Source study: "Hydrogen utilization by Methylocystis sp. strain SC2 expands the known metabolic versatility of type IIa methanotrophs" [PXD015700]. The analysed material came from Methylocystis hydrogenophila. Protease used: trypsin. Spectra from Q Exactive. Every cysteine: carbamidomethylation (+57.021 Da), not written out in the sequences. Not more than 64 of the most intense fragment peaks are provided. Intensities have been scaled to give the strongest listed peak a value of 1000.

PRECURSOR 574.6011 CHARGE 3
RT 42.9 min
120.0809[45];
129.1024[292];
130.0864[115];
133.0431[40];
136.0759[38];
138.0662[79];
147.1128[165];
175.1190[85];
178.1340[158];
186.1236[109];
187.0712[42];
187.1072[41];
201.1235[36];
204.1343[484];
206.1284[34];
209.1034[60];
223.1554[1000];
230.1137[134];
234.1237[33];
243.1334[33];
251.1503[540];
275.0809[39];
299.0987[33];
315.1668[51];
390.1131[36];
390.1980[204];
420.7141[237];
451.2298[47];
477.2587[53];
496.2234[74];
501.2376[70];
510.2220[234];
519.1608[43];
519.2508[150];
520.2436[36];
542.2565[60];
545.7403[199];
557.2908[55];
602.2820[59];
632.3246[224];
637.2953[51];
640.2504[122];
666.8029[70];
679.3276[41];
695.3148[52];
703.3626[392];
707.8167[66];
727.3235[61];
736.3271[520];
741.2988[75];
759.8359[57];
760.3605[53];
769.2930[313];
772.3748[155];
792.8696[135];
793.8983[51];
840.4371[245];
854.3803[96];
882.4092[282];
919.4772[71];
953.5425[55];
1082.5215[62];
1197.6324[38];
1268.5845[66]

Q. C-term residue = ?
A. Lysine, written K.

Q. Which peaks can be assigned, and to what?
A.
- 147.1128: y1
- 204.1343: y2
- 390.1980: y4
- 632.3246: y6
- 703.3626: y7
- 420.7141: y8^2
- 477.2587: y9^2
- 707.8167: y13^2
- 736.3271: y14^2
- 792.8696: y15^2
- 251.1503: b2
- 640.2504: b6
- 769.2930: b7
- 510.2220: b9^2
- 545.7403: b10^2
- 602.2820: b11^2
- 666.8029: b12^2
- 695.3148: b13^2
- 759.8359: b14^2
- 129.1024: y1-H2O
- 130.0864: y1-NH3
- 186.1236: y2-H2O
- 187.1072: y2-NH3
- 315.1668: y3-H2O
- 727.3235: y14-H2O^2
- 223.1554: a2
- 741.2988: a7
- 187.0712: EG internal
- 209.1034: HA internal
- 243.1334: EL internal
- 275.0809: GGC internal
- 451.2298: ELHA internal
- 133.0431: C(cam) immonium

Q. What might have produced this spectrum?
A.
1. HIGGCDELHALEGEGK (high)

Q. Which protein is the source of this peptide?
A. Glutaredoxin (grxC, A0ABX6EGK3, Methylocystis rosea), residues 64 to 79.

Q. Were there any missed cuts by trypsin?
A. None.